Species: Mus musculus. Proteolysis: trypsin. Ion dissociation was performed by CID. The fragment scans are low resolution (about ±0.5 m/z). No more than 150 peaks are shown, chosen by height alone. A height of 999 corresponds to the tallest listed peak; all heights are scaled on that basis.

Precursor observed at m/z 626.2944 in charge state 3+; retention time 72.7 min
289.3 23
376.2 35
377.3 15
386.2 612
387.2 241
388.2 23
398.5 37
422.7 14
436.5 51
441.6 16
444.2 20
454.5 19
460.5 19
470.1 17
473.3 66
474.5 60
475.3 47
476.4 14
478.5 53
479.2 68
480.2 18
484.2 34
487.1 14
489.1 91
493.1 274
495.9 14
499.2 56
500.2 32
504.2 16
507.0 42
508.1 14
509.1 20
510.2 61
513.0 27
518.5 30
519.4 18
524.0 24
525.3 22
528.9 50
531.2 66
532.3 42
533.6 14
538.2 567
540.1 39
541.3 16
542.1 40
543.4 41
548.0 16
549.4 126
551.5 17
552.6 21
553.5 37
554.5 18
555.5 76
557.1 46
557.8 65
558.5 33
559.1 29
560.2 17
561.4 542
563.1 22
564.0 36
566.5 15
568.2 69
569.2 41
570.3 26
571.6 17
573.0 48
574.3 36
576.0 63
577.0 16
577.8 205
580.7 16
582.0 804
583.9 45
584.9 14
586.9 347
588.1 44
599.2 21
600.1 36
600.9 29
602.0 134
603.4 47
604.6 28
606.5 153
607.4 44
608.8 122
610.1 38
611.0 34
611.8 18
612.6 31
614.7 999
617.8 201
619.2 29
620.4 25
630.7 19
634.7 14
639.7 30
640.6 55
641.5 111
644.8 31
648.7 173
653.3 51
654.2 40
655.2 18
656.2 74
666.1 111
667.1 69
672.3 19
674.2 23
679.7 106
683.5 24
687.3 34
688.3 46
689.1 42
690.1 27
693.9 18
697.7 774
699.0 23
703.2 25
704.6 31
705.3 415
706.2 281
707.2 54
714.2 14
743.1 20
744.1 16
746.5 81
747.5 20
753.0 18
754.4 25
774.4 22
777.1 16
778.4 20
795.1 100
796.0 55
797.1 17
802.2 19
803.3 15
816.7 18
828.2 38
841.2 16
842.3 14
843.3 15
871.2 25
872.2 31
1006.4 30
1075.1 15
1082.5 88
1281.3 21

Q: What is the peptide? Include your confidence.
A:
#1 [+229.1629]-TISSSPS[+79.9663]IES[+79.9663]LPGGR (90%)
#2 [+229.1629]-TISSS[+79.9663]PSIES[+79.9663]LPGGR (5%)

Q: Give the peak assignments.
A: y4 = 386.2, y5 = 499.2, y6 = 666.1, y7 = 795.1, y9++ = 538.2, y10++ = 586.9, b2 = 444.2, b3 = 531.2, b5 = 705.3, b8 = 1082.5, b9++ = 606.5, b11++ = 746.5, y6-H3PO4 = 568.2, y9-H3PO4++ = 489.1, y10-H2O++ = 577.8, b8-H3PO4++ = 493.1, b11-H3PO4++ = 697.7, y7 iso1 = 796.0

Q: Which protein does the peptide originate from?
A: TBC1 domain family member 5 (Tbc1d5, Q80XQ2), residues 559 to 573.

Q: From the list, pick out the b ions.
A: b2, b3, b5, b8, b9 and b11.

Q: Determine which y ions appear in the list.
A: y4, y5, y6, y7, y9 and y10.